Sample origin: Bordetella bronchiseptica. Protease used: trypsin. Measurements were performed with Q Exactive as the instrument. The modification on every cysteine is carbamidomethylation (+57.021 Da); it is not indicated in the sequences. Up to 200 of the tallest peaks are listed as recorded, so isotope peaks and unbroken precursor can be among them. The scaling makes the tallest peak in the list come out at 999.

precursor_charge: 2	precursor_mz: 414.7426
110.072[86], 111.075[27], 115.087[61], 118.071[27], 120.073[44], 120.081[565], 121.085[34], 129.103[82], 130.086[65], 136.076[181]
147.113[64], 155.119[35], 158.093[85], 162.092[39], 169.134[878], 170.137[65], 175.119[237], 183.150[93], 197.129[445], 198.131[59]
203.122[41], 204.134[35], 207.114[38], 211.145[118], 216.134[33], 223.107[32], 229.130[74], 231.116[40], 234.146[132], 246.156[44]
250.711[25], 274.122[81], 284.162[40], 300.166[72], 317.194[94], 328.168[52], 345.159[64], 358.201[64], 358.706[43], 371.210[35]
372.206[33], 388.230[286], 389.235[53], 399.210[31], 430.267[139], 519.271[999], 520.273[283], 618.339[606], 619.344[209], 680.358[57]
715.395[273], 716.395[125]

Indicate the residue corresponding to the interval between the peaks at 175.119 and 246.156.
They sit 71.037 apart, and that matches alanine (A) (residue mass 71.037).

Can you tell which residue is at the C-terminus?
Arginine (R).

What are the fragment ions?
175.119 y1 +R | 246.156 y2 +A | 317.194 y3 +A | 388.230 y4 +A | 519.271 y5 +M | 618.339 y6 +V | 715.395 y7 +P | 358.201 y7 2+ | 211.145 b2 +IP | 158.093 y1-NH3 | 229.130 y2-NH3 | 300.166 y3-NH3 | 183.150 a2 | 169.134 int PV-CO | 197.129 int PV | 203.122 int VM-CO | 231.116 int VM | 274.122 int MAA | 328.168 int PVM | 345.159 int MAAA | 399.210 int PVMA | 170.137 int PV-CO isotope | 198.131 int PV isotope | 358.706 y7 2+ isotope | 389.235 y4 isotope | 520.273 y5 isotope | 619.344 y6 isotope | 716.395 y7 isotope

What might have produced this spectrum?
IPVMAAAR - 99%

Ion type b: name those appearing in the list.
b2.

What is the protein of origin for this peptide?
Aromatic-amino-acid transaminase TyrB (tyrB, A0ABR4RGW2), residues 43 to 50.

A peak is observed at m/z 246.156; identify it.
m/z 246.156 = y2; the last 2 residues (AR), charge 1+.